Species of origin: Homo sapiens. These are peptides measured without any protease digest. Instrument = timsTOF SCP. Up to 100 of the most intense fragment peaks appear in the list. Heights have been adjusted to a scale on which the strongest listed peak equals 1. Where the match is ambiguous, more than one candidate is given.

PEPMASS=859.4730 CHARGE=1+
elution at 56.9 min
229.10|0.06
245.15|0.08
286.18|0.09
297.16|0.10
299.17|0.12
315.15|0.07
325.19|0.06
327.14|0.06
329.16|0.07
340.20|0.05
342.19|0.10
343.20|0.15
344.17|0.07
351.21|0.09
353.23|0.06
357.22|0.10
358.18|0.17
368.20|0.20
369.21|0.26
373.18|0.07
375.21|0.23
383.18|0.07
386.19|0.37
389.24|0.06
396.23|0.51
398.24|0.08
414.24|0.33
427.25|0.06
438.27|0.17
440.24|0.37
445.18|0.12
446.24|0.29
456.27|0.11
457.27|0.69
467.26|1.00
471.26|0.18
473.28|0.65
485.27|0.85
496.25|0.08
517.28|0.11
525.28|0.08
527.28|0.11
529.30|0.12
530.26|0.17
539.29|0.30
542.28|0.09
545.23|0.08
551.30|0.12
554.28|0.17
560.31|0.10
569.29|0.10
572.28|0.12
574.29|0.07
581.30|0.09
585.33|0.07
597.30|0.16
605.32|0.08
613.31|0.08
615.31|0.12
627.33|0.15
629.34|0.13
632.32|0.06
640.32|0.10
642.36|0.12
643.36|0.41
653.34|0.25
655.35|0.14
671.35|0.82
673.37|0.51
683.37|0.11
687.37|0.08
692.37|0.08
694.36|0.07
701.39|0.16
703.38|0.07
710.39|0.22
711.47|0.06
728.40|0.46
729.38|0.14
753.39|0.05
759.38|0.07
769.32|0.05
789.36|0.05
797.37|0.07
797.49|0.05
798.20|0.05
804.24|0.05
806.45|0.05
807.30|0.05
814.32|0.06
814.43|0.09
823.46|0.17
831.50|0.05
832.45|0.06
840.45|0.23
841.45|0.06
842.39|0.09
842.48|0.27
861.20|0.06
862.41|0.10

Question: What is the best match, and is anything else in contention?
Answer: SVVGAAWGI, near certain, 99%

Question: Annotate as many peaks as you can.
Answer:
  286.18 b3
  299.17 int VGAA
  325.19 b4-H2O
  329.16 int AAW
  343.20 b4
  375.21 y3
  396.23 b5-H2O
  414.24 b5
  446.24 y4
  467.26 b6-H2O
  485.27 b6
  517.28 y5
  574.29 y6
  643.36 a7
  653.34 b7-H2O
  671.35 b7
  673.37 y7
  841.45 precursor-H2O